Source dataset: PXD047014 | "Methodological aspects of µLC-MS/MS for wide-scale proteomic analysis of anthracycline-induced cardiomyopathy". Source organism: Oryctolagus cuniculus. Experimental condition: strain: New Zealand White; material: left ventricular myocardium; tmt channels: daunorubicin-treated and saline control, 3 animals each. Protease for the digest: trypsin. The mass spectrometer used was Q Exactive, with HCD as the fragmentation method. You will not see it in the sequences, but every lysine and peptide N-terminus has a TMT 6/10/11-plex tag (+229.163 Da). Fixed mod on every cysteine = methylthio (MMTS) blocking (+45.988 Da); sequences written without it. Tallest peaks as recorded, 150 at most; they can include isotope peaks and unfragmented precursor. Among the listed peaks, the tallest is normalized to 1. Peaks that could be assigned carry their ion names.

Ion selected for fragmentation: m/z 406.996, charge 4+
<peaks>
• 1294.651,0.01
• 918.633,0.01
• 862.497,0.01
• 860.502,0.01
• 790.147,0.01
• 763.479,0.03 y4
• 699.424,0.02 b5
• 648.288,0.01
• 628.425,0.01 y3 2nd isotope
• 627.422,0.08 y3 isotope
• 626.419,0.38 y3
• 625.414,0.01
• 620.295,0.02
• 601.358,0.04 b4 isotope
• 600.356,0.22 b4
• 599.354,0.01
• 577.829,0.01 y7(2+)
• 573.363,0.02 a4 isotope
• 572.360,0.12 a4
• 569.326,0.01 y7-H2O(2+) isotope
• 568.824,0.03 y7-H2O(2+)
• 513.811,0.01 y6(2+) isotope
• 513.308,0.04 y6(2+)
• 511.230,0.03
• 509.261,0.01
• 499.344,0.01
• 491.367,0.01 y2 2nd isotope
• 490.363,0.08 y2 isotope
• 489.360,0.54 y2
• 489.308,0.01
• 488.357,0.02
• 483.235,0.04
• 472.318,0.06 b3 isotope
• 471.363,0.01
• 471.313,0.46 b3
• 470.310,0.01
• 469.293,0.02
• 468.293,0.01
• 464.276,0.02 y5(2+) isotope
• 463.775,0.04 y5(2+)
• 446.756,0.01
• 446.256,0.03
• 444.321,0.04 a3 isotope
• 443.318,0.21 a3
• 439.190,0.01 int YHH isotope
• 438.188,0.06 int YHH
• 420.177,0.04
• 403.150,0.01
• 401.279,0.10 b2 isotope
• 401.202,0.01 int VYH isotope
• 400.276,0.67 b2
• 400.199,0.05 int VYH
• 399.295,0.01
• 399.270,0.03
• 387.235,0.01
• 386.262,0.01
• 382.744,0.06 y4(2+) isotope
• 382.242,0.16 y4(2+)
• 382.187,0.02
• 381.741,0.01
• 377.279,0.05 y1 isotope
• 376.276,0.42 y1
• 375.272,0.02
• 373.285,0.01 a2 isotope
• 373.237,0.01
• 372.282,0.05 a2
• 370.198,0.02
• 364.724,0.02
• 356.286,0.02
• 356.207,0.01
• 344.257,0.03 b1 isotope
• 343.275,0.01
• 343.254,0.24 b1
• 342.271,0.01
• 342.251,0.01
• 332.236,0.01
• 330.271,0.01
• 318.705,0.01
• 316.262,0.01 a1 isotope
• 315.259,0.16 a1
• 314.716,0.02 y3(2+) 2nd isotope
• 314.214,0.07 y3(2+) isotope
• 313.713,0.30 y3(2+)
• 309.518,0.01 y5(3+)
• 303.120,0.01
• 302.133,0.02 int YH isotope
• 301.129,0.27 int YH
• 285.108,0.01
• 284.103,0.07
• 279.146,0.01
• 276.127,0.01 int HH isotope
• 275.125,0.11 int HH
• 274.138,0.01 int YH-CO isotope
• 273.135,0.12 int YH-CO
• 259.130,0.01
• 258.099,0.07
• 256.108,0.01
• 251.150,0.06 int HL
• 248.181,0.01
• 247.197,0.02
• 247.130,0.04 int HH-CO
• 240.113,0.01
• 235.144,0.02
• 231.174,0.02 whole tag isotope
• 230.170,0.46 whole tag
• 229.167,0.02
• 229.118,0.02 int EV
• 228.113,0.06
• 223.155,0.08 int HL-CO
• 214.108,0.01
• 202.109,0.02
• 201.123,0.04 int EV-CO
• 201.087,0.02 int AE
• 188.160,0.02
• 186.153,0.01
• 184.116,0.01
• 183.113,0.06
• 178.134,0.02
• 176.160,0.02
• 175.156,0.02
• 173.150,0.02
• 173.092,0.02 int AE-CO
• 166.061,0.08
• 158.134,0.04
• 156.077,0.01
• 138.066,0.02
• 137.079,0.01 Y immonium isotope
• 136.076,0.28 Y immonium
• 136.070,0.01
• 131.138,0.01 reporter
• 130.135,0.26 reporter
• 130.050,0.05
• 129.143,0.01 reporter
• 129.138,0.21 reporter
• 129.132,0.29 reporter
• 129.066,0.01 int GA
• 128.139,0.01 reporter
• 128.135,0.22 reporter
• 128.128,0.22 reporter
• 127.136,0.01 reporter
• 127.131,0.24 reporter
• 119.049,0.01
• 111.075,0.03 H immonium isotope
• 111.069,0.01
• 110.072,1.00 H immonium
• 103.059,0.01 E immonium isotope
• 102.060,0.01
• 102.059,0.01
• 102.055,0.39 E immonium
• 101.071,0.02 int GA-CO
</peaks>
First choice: IGAEVYHHLK
Match confidence: 0.99
Monoisotopic mass: 1623.9503 Da
Matched intensity: 87%
Cleavages seen: 9 of 9
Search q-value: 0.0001
Protein's organism: Oryctolagus cuniculus
Residues the ladder does not order: none